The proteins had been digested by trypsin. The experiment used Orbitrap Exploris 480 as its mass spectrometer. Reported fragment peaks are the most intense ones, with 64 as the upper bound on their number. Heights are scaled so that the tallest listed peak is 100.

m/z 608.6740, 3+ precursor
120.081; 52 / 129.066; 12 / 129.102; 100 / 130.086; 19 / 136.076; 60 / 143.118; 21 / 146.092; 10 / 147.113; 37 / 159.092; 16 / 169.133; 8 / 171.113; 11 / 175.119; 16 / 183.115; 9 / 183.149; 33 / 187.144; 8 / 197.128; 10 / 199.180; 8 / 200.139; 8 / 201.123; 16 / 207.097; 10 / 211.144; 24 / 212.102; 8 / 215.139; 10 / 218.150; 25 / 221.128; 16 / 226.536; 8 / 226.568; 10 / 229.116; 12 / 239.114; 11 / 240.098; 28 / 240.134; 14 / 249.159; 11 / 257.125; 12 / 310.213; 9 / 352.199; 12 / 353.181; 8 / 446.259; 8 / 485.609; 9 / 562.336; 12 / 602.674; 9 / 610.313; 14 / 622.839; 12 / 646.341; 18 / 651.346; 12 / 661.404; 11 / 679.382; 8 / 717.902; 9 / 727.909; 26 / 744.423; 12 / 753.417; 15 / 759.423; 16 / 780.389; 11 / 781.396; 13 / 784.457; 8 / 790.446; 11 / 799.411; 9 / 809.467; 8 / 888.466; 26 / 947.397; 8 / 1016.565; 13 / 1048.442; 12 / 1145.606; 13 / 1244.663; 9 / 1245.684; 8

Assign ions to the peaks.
{"y1-H2O": 129.10, "y1-NH3": 130.09, "y1": 147.11, "y2-H2O": 200.14, "y2-NH3": 201.12, "y2": 218.15, "b2-H2O": 239.11, "b2-NH3": 240.10, "b2": 257.13, "internal-PIV": 310.21, "b3-H2O": 352.20, "b3-NH3": 353.18, "y4": 446.26, "y13(3+)": 485.61, "b5-H2O": 562.34, "precursor-H2O(3+)": 602.67, "y11(2+)": 622.84, "y6": 646.34, "b6-H2O": 661.40, "y12(2+)": 679.38, "y13(2+)": 727.91, "y7": 759.42, "y14(2+)": 784.46, "b7-H2O": 790.45, "y8": 888.47, "y9": 1016.57, "y10": 1145.61, "y11": 1244.66}

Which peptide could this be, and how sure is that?
QQLPIVEKELAEVEAK
Certainty: high